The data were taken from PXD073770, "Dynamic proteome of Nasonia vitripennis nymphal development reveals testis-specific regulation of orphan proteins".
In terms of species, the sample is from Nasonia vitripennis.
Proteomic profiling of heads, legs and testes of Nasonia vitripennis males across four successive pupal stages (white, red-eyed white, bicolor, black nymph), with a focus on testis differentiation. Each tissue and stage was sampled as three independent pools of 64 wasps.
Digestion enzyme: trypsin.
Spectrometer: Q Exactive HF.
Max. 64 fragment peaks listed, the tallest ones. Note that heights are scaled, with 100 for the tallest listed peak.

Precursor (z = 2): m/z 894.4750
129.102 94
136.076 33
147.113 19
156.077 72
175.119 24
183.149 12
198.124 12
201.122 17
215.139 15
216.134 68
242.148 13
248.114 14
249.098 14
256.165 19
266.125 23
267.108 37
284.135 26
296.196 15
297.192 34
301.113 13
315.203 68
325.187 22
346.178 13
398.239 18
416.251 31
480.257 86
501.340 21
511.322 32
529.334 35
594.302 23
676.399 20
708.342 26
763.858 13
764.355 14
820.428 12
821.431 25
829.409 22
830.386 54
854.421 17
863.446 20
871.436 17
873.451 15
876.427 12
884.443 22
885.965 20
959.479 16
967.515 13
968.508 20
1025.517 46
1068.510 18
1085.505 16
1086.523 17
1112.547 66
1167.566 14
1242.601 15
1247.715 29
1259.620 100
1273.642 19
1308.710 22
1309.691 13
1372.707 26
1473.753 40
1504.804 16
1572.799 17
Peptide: SKVTIFSGFLNNPVQH (prob. 0.99)
Matched intensity: 63%; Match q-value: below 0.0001; Protein match: Serpin domain-containing protein (A0A7M7H1M7); Residues: 384-399; Measured neutral mass: 1786.935 Da; Order not shown by the fragments: S1-K2, P13-V14
Peak assignments: 156.08 y1; 198.12 b2-H2O; 201.12 int. VT; 215.14 int. TI; 216.13 b2; 266.13 y2-H2O; 267.11 y2-NH3; 284.14 y2; 297.19 b3-H2O; 315.20 b3; 325.19 int. PVQ; 398.24 b4-H2O; 416.25 b4; 480.26 y4; 501.34 a5; 511.32 b5-H2O; 529.33 b5; 594.30 y5; 676.40 b6; 708.34 y6; 821.43 y7; 885.97 precursor-NH3++; 967.52 b9; 968.51 y8; 1025.52 y9; 1112.55 y10; 1242.60 y11-NH3; 1259.62 y11; 1308.71 b12; 1372.71 y12; 1473.75 y13; 1504.80 b14; 1572.80 y14